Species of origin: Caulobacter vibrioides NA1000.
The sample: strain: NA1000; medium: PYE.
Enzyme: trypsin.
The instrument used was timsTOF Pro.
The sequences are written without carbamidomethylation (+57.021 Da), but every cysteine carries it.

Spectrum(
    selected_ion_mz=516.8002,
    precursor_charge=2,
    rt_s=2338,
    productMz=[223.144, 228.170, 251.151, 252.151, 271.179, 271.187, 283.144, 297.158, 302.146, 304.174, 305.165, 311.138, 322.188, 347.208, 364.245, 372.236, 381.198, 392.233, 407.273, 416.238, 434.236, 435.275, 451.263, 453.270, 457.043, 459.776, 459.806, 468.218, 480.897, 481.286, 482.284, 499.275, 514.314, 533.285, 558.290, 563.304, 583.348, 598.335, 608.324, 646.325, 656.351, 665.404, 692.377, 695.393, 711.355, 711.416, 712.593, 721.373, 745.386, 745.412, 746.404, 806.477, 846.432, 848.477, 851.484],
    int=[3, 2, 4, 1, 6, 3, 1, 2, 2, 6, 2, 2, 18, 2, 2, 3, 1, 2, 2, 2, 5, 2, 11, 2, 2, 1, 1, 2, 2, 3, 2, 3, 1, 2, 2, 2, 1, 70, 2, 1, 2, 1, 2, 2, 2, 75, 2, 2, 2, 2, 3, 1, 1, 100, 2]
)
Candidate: ALHLFYLR (0.99)
Mods: none; Chemical formula: C51H77N13O10; Calculated monoisotopic mass: 1031.5916 Da; Error: -5.6 ppm; Intensity explained: 79%; Cleavages seen: 6 of 7; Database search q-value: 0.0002; Source protein: Poly(3-hydroxyalkanoate) polymerase (CCNA_01444, A0A0H3C9D4); Location: 518-525
Explained peaks: 848.477: y6; 711.416: y5; 598.335: y4; 322.188: b3; 451.263: y3; 271.179: y2-NH3; 304.174: b3-H2O; 434.236: y3-NH3; 251.151: int LH; 481.286: y7(2+); 311.138: int FY; 745.412: b6; 435.275: b4; 283.144: int FY-CO